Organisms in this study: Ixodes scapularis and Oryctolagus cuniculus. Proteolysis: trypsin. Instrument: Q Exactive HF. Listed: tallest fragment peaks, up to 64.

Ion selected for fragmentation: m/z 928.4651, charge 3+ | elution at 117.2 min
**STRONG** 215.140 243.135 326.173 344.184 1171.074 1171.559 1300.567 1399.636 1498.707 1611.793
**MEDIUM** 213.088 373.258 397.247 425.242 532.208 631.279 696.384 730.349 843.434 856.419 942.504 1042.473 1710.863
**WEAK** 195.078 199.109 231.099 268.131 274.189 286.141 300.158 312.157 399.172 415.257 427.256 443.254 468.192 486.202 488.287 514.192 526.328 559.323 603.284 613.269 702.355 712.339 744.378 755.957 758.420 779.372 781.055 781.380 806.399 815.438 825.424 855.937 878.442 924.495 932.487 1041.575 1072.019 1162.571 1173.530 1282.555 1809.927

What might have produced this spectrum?
IETVPTSMDVVLVVEEDAC(cam)HADVVR (99%)

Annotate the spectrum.
| m/z | ion |
|---|---|
| 274.189 | y2 +VR |
| 373.258 | y3 +V |
| 488.287 | y4 +D |
| 559.323 | y5 +A |
| 696.384 | y6 +H |
| 856.419 | y7 +C(cam) |
| 1042.473 | y9 +DA |
| 1300.567 | y11 +EE |
| 1399.636 | y12 +V |
| 1498.707 | y13 +V |
| 1611.793 | y14 +L |
| 806.399 | y14^2 |
| 1710.863 | y15 +V |
| 855.937 | y15^2 |
| 1809.927 | y16 +V |
| 1072.019 | y19^2 +SMD |
| 1171.074 | y21^2 +PT |
| 243.135 | b2 +IE |
| 344.184 | b3 +T |
| 443.254 | b4 +V |
| 1282.555 | y11-18 |
| 326.173 | b3-18 |
| 425.242 | b4-18 |
| 215.140 | a2 |
| 415.257 | a4 |
| 199.109 | int(PT) |
| 213.088 | int(ET-18) |
| 231.099 | int(ET) |
| 268.131 | int(PTS-18) |
| 286.141 | int(PTS) |
| 427.256 | int(DVVL) |
| 532.208 | int(PTSMD) |
| 631.279 | int(PTSMDV) |

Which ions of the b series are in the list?
b2, b3 and b4.

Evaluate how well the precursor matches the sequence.
A theoretical m/z of 928.4579 puts the error at +7.8 ppm.